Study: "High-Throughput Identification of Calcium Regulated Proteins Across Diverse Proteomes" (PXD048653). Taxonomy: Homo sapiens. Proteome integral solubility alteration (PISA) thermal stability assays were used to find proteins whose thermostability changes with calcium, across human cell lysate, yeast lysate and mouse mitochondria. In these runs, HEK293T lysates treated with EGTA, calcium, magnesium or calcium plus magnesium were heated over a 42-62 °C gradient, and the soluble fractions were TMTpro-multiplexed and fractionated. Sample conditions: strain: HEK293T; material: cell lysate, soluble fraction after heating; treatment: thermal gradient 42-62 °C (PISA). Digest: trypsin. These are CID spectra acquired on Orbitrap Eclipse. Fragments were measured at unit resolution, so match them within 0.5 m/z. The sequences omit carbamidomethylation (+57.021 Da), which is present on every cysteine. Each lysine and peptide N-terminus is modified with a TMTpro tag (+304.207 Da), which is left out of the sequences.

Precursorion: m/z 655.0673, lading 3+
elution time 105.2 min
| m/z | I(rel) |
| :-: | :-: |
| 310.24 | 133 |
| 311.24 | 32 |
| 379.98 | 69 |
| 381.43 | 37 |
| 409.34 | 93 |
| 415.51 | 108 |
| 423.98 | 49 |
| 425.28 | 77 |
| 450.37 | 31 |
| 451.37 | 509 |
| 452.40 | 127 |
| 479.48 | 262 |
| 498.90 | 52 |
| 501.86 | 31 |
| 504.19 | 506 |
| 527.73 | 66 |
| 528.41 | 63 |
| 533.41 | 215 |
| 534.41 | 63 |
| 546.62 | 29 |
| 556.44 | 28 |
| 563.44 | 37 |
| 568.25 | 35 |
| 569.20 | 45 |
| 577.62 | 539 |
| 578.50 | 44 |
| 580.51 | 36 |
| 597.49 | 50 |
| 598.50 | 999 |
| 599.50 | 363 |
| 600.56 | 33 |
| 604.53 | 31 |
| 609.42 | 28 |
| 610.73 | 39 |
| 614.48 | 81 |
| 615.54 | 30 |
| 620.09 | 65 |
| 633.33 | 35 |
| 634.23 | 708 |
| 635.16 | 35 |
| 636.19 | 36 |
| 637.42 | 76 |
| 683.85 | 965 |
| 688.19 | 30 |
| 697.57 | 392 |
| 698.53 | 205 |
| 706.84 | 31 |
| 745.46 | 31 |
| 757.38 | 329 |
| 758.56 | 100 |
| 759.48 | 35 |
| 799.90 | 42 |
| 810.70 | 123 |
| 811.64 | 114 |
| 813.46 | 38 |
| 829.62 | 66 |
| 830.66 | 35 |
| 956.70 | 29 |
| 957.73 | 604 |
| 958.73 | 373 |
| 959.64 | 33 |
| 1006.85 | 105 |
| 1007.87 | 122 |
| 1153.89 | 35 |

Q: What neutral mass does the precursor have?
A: 1962.180 Da, i.e. (m/z − 1.00728) × 3.

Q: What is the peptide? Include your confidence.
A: EVPQAQPVLVFK (99%)

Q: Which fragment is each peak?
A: 415.51 [b5++], 451.37 [y1], 452.40 [y1 13C], 479.48 [b6++], 504.19 [y6++], 533.41 [b2], 534.41 [b2 13C], 577.62 [b8++], 580.51 [y2-H2O], 598.50 [y2], 599.50 [y2 13C], 634.23 [b9++], 683.85 [b10++], 697.57 [y3], 698.53 [y3 13C], 757.38 [b11++], 810.70 [y4], 829.62 [b5], 830.66 [b5 13C], 957.73 [b6], 958.73 [b6 13C], 1006.85 [y6], 1153.89 [b8]

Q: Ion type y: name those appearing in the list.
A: y1, y2, y3, y4 and y6.

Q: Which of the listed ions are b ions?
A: b2, b5, b6, b8, b9, b10 and b11.

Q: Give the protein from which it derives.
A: Aspartate aminotransferase, cytoplasmic (GOT1, P17174), residues 9 to 20.